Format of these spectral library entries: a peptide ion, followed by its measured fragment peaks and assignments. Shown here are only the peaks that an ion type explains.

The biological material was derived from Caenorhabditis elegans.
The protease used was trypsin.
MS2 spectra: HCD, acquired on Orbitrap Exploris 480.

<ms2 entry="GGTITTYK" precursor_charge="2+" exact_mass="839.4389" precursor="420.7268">
<mz_array>129.102 130.085 136.075 147.112 159.075 187.143 188.102 197.128 198.087 203.102 215.138 216.097 292.165 310.174 311.171 313.180 354.698 383.209 411.222 411.720 494.258 512.269 607.344 625.352 726.400</mz_array>
<intensity_array>23 20 18 33 4 29 5 8 8 4 7 14 5 35 12 5 35 38 19 25 5 100 3 38 9</intensity_array>
<ion>"y1-H2O" "y1-NH3" "immonium Y" "y1" "int. GT" "int. TI-CO" "a3" "int. TI-H2O" "b3-H2O" "int. TT" "int. TI" "b3" "y2-H2O" "y2" "b4-H2O" "y5(2+)" "y6-H2O(2+)" "y7-H2O(2+)" "y3" "precursor-H2O(2+)" "y4-H2O" "y4" "y5-H2O" "y5" "y6"</ion>
</ms2>
Est. probability: 99%

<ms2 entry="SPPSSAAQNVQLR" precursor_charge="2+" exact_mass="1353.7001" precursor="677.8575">
<mz_array>157.096 175.118 185.091 264.134 272.125 282.145 369.175 416.264 438.197 509.233 515.330 585.812 625.326 629.371 634.337 668.849 669.350 757.435 828.462 899.500 986.531 1073.569 1170.616</mz_array>
<intensity_array>73 6 38 3 2 5 4 3 3 3 2 14 4 7 48 3 3 9 18 13 12 18 100</intensity_array>
<ion>"a2" "y1" "b2" "b3-H2O" "int. PSS" "b3" "b4" "y3" "b5-H2O" "b6-H2O" "y4" "y11(2+)" "y12-H2O(2+)" "y5" "y12(2+)" "precursor-H2O(2+)" "precursor-NH3(2+)" "y6" "y7" "y8" "y9" "y10" "y11"</ion>
</ms2>
Est. probability: 99%

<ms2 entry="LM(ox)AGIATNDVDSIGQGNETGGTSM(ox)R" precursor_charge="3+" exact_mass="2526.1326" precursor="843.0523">
<mz_array>175.119 186.086 261.126 332.162 389.185 402.160 409.185 438.271 474.272 502.265 509.305 560.279 567.254 573.301 605.755 624.275 661.322 725.322 790.369 854.363 903.425 961.437 968.411 1002.475 1008.421 1025.429 1117.527 1146.508 1153.491 1186.524 1193.489 1204.554 1210.513 1525.648</mz_array>
<intensity_array>22 24 41 17 30 23 23 18 26 70 25 26 36 44 21 86 37 100 21 43 56 51 28 22 21 99 20 74 26 50 33 24 97 21</intensity_array>
<ion>"y1" "int. GQ" "b2" "b3" "b4" "int. ATND" "y3" "b5-CH4SO" "a5" "b5" "b6-CH4SO" "y6-CH4SO" "y5" "b6" "y12(2+)" "y6" "y7-CH4SO" "y7" "y8-CH4SO" "y8" "b9" "y10-CH4SO" "y9" "b10" "y10-NH3" "y10" "b11" "y12-CH4SO" "y11" "b12-H2O" "y12-NH3" "b12" "y12" "y15"</ion>
</ms2>
Est. probability: 99%